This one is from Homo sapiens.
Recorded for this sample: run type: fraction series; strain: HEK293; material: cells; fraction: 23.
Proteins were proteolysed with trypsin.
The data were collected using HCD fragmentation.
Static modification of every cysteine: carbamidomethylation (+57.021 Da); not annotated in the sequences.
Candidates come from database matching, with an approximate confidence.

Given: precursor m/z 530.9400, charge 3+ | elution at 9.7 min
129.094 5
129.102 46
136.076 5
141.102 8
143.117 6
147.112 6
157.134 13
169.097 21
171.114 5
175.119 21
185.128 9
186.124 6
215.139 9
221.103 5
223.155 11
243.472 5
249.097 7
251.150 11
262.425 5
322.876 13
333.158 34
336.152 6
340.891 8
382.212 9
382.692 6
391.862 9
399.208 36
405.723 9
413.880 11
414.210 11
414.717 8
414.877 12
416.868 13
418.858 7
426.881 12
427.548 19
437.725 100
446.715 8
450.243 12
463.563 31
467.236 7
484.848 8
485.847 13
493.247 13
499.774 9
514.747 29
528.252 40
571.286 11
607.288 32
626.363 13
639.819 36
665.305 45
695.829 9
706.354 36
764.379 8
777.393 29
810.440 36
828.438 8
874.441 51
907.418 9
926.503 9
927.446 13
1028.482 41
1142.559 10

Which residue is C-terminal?
It is arginine (R).

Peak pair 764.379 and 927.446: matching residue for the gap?
The separation is 163.067, consistent with tyrosine (Y) at residue mass 163.063.

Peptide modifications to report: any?
Yes, deamidation on Q10.

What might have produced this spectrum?
LAQHITYVHQ[Deamidated]HSR
Assignment confidence: almost certain

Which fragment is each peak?
175.119 (y1) | 399.208 (y3) | 528.252 (y4) | 665.305 (y5) | 333.158 (y5(2+)) | 764.379 (y6) | 382.692 (y6(2+)) | 927.446 (y7) | 1028.482 (y8) | 514.747 (y8(2+)) | 571.286 (y9(2+)) | 639.819 (y10(2+)) | 426.881 (y10(3+)) | 493.247 (y12(3+)) | 185.128 (b2) | 450.243 (b4) | 926.503 (b8) | 157.134 (a2) | 136.076 (Y immonium)